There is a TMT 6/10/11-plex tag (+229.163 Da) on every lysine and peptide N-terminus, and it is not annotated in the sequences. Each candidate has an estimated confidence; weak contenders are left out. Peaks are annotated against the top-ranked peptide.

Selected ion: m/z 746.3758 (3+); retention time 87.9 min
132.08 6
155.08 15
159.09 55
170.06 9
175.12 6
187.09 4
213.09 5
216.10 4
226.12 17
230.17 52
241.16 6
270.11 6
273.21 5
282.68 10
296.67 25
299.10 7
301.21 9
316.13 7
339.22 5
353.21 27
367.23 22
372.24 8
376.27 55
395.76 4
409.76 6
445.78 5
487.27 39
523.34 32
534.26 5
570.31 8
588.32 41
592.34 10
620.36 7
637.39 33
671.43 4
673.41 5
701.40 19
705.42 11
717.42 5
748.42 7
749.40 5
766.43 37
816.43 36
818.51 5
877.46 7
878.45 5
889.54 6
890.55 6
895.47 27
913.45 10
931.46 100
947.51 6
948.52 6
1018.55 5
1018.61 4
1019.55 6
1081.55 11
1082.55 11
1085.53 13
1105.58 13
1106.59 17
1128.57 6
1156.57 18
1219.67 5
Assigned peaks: int PG 155.08; Imm-W 159.09; int DP 213.09; int PGA 226.12; cleaved tag 230.17; int DPG 270.11; a1+ 273.21; b1+ 301.21; int WE 316.13; b2+ 372.24; y1+ 376.27; b3+ 487.27; y2+ 523.34; b4-H2O+ 570.31; b4+ 588.32; y3-NH3+ 620.36; y3+ 637.39; a5+ 673.41; b5+ 701.40; y4-H2O+ 748.42; y4-NH3+ 749.40; y4+ 766.43; b6+ 816.43; y5-H2O+ 877.46; y5+ 895.47; b7-H2O+ 913.45; b7+ 931.46; y6+ 1081.55; y6+ isotope 1082.55; b9+ 1085.53; a10+ 1128.57; b10+ 1156.57
Ranked matches: {"AADTIDDPGAWEENFK": "confident"}
Mods: only the fixed ones
Formula: C94[13C]8H151N21[15N]2O33
Calculated mass: 2236.1054 Da
Error: +0.1 ppm
Matched intensity: 73%
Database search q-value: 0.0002
Protein match: Glucosidase II subunit alpha (GCS2alpha, Q7KMM4)
Organism: Drosophila melanogaster
Residues whose order the peaks leave open: P8-G9
Another precursor seems to contribute: HPQLIAQISATENTILTR [z=3] - y1+ 175.12; b3+ 592.34; b4+ 705.42; y6+ 717.42; b5+ 818.51; b6+ 889.54; y8+ 947.51; y9+ 1018.55; y10+ 1105.58

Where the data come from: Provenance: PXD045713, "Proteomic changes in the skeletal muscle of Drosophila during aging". The specimen is from Drosophila melanogaster. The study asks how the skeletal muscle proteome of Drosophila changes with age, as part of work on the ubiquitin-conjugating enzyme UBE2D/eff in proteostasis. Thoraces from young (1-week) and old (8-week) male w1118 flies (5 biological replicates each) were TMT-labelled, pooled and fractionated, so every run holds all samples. Sample conditions: run type: fraction series; strain: w1118; material: thorax (skeletal muscle), male; mixed conditions: age 1 week and 8 weeks; fraction: 1. enzyme=trypsin. Instrument and fragmentation method: Orbitrap Fusion, HCD.